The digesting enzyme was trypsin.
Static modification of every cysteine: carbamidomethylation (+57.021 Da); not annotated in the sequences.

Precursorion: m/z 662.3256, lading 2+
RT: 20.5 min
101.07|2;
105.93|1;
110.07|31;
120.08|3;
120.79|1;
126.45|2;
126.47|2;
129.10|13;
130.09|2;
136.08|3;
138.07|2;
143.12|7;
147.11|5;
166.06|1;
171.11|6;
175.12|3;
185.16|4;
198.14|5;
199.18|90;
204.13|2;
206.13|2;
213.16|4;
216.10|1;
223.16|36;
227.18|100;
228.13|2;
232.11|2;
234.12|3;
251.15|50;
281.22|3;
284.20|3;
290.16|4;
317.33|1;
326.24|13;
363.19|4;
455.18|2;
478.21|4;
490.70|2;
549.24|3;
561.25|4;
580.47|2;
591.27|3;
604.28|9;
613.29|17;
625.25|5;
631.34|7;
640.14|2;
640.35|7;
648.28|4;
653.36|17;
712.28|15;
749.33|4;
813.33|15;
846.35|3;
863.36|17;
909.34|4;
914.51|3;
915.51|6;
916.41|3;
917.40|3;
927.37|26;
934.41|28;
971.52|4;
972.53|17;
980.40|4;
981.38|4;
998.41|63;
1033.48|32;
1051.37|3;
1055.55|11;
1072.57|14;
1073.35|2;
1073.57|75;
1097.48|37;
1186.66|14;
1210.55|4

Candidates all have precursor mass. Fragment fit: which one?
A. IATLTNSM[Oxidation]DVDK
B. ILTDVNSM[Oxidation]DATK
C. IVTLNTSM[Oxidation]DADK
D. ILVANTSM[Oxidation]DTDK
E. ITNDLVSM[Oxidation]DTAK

Candidate D.

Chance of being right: 99%
Ions assigned: 147.11 = y1; 363.19 = y3; 478.21 = y4; 625.25 = y5; 712.28 = y6; 813.33 = y7; 927.37 = y8; 998.41 = y9; 1097.48 = y10; 549.24 = y10^2; 1210.55 = y11; 227.18 = b2; 326.24 = b3; 129.10 = y1-H2O; 130.09 = y1-NH3; 561.25 = y5-CH4SO; 648.28 = y6-CH4SO; 749.33 = y7-CH4SO; 934.41 = y9-CH4SO; 980.40 = y9-H2O; 981.38 = y9-NH3; 490.70 = y9-H2O^2; 1033.48 = y10-CH4SO; 199.18 = a2; 143.12 = int(VA-CO); 171.11 = int(VA); 185.16 = int(LV-CO); 213.16 = int(LV); 216.10 = int(NT); 284.20 = int(LVA)